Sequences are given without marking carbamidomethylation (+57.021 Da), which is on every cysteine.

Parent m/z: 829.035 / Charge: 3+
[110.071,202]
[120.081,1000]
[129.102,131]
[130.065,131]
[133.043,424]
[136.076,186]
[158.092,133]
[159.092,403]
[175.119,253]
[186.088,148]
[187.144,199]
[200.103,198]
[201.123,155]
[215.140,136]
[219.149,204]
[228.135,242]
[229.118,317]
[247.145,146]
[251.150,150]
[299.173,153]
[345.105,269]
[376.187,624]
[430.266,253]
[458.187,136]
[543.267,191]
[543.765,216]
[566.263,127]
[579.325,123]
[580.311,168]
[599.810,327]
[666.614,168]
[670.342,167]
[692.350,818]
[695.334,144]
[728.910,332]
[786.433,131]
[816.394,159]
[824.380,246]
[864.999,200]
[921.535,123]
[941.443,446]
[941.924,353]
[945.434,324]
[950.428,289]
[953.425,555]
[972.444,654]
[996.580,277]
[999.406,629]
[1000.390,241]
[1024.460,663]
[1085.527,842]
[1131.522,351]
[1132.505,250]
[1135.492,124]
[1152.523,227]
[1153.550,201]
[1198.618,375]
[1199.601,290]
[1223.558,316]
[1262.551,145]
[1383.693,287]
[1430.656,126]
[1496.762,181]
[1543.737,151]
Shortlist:
1. KDLAEMQEWMAQAEEDYLER: highly likely, 90%
PTMs: none; Calculated monoisotopic mass: 2484.0937 Da; Share of listed intensity explained: 26%; Bond coverage: 11 of 19; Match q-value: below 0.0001; Protein: Utrophin (Utrn, E9Q6R7)
Assignments:
| m/z | ion |
|---|---|
| 136.076 | imm. Y |
| 158.092 | y1-NH3 |
| 159.092 | imm. W |
| 175.119 | y1 |
| 458.187 | internal-QAEE |
| 566.263 | b9 2+ |
| 580.311 | y4 |
| 695.334 | y5 |
| 816.394 | b7 |
| 824.380 | y6 |
| 945.434 | b8 |
| 953.425 | y7 |
| 1024.460 | y8 |
| 1131.522 | b9 |
| 1135.492 | y9-NH3 |
| 1152.523 | y9 |
| 1223.558 | y10 |
| 1262.551 | b10 |

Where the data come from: Taxon: Mus musculus. Sample details: material: primary myoblasts; genotype: floxed control (Tnf flox); time: 2 days differentiation; extract: nuclear protein fraction. Enzyme used for proteolysis: trypsin. Mass spectrometer Orbitrap Exploris 480, fragmentation HCD.